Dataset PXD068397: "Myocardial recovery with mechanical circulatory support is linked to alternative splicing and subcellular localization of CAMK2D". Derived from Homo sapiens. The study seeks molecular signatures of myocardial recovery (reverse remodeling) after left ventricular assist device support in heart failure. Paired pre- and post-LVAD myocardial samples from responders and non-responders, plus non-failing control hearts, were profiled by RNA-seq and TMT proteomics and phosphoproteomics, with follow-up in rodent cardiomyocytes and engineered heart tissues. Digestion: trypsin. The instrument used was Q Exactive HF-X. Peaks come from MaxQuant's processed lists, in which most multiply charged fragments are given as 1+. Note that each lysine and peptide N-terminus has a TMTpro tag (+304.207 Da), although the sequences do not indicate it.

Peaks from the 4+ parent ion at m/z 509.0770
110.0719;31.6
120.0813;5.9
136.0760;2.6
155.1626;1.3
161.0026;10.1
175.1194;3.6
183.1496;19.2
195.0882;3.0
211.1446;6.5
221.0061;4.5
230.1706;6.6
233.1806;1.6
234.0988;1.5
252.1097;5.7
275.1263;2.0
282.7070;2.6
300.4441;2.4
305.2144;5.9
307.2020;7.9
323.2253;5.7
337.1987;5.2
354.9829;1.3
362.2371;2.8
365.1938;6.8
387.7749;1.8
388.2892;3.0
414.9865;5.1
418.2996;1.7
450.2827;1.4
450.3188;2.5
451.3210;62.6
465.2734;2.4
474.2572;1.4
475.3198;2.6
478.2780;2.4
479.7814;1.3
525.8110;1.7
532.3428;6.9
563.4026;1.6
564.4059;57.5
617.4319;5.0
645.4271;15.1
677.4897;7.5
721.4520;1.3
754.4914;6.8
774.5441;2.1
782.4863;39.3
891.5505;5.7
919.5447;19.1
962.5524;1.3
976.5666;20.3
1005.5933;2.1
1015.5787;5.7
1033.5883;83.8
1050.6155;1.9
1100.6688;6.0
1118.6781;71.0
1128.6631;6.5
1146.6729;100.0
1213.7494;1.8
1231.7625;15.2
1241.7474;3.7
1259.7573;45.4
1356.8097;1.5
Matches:
1. GIGIHHGGLLPILK	high
Monoisotopic mass: 2032.2806 Da | Backbone bonds with an ion: 13 of 13 | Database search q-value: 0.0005 | Source protein: Exosome RNA helicase MTR4 (MTREX, P42285) | Position in protein: 451-464 | Neutral mass: 2032.279 Da | Order not fixed by the main ion series: none
Identified fragments:
- y_1+, 451.3210
- y_2+, 564.4059
- y_2++, 282.7070
- y_3+, 677.4897
- y_4+, 774.5441
- y_4++, 387.7749
- b_1+, 362.2371
- b_2+, 475.3198
- b_3+, 532.3428
- b_4+, 645.4271
- b_5+, 782.4863
- b_6+, 919.5447
- b_7+, 976.5666
- b_8+, 1033.5883
- b_9+, 1146.6729
- b_10+, 1259.7573
- b_11+, 1356.8097
- b_7-H2O++, 479.7814
- b_8-H2O+, 1015.5787
- b_9-H2O+, 1128.6631
- b_10-H2O+, 1241.7474
- a_4+, 617.4319
- a_5+, 754.4914
- a_6+, 891.5505
- a_8+, 1005.5933
- a_9+, 1118.6781
- a_10+, 1231.7625
- int. LP-CO, 183.1496
- int. HG, 195.0882
- int. LP, 211.1446
- int. HGG, 252.1097
- int. HH, 275.1263
- int. HGGL, 365.1938
- immonium H, 110.0719
- cleaved tag, 305.2144